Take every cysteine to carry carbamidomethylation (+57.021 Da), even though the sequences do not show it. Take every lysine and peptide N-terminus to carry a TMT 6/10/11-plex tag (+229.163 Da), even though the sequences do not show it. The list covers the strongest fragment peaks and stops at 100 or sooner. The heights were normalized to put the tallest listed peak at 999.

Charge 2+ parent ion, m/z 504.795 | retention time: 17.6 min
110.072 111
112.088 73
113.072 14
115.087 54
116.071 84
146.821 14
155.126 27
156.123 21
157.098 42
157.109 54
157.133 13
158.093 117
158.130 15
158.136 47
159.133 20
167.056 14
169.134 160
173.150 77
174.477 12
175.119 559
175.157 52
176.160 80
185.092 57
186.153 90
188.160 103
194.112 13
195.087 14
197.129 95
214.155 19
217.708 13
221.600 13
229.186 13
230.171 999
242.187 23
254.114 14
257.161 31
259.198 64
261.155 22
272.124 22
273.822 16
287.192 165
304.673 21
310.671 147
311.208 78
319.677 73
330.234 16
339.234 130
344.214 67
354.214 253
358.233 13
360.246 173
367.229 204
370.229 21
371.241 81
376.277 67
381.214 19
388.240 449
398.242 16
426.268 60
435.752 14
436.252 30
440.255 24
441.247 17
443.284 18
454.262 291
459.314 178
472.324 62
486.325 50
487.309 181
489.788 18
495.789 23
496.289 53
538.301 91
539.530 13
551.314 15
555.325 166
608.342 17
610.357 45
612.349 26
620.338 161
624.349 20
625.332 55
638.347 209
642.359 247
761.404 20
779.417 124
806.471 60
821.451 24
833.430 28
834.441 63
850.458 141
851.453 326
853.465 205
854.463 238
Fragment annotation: 175.119 y1, 371.241 y3, 555.325 y5, 642.359 y6, 367.229 b1, 454.262 b2, 551.314 b3, 638.347 b4, 319.677 b4 2+, 157.109 y1-H2O, 158.093 y1-NH3, 257.161 y2-NH3, 354.214 y3-NH3, 441.247 y4-NH3, 538.301 y5-NH3, 624.349 y6-H2O, 625.332 y6-NH3, 436.252 b2-H2O, 620.338 b4-H2O, 310.671 b4-H2O 2+, 339.234 a1, 426.268 a2, 495.789 p-H2O 2+, 254.114 internal SPS-H2O, 272.124 internal SPS, 381.214 internal PSPV, 110.072 immonium H, 112.088 immonium R-NH3, 230.171 whole tag
Peptide call: HSPSPVR [0.90]
Modified residues: only the fixed ones | Molecular formula: C41[13C]4H74N13[15N]O12 | Share of listed intensity explained: 50% | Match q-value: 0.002 | Protein: Titin (Ttn, A2ASS6) | Residues: 287-293 | Taxon: Mus musculus | Order not fixed by the main ion series: P5-V6

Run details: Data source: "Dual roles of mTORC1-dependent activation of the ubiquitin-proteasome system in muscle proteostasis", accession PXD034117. The sample was sourced from Mus musculus. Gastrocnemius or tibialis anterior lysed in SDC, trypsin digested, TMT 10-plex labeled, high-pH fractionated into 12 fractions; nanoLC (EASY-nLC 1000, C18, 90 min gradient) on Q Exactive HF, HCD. The proteins were cleaved with trypsin. The mass spectrometer used for acquisition was Q Exactive HF.